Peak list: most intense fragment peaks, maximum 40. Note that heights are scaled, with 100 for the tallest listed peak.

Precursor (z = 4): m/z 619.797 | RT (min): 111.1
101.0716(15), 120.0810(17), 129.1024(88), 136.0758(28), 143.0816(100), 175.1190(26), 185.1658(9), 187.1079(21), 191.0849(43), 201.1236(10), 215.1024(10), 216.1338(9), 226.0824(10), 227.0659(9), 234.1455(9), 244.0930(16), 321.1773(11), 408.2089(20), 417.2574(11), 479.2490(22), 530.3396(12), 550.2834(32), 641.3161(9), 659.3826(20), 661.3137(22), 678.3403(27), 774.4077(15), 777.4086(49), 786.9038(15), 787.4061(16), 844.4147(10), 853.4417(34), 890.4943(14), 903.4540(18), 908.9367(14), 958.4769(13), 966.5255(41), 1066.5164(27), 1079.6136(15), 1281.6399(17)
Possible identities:
- SMQDVVEDYKSKYEDEINKR - 0.99
Elemental formula: C105H166N28O39S | Intensity explained: 33% | Bond coverage: 12 of 19 | Protein's organism: Homo sapiens | Measured neutral mass: 2475.159 Da
Matched peaks:
101.0716(15) immonium Q, 120.0810(17) n/a, 129.1024(88) n/a, 136.0758(28) immonium Y, 143.0816(100) n/a, 175.1190(26) y1, 185.1658(9) n/a, 187.1079(21) n/a, 191.0849(43) a2, 201.1236(10) n/a, 215.1024(10) n/a, 216.1338(9) n/a, 226.0824(10) n/a, 227.0659(9) n/a, 234.1455(9) n/a, 244.0930(16) n/a, 321.1773(11) n/a, 408.2089(20) n/a, 417.2574(11) y3, 479.2490(22) n/a, 530.3396(12) y4, 550.2834(32) n/a, 641.3161(9) n/a, 659.3826(20) y5, 661.3137(22) n/a, 678.3403(27) n/a, 774.4077(15) y6, 777.4086(49) n/a, 786.9038(15) y12^2, 787.4061(16) y12^2+i, 844.4147(10) y13^2, 853.4417(34) n/a, 890.4943(14) n/a, 903.4540(18) y7, 908.9367(14) y14^2, 958.4769(13) y15^2, 966.5255(41) n/a, 1066.5164(27) y8, 1079.6136(15) n/a, 1281.6399(17) y10
Further peaks fit a co-eluting peptide: KPAGPSVSELIVQAASSSK (3+), giving y2 (234.1455), y3 (321.1773), y4 (408.2089), y5 (479.2490), y6 (550.2834), y7 (678.3403), y8 (777.4086), b9 (853.4417), y9 (890.4943), b10 (966.5255), b11 (1079.6136)

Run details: This one is from Homo sapiens. Sample conditions: material: primary fibroblasts; treatment: untreated control; extract: nuclear protein fraction; method: LC-MS/MS Q Exactive, data-dependent, label-free. The proteins were cleaved with trypsin. The fragments were produced by HCD.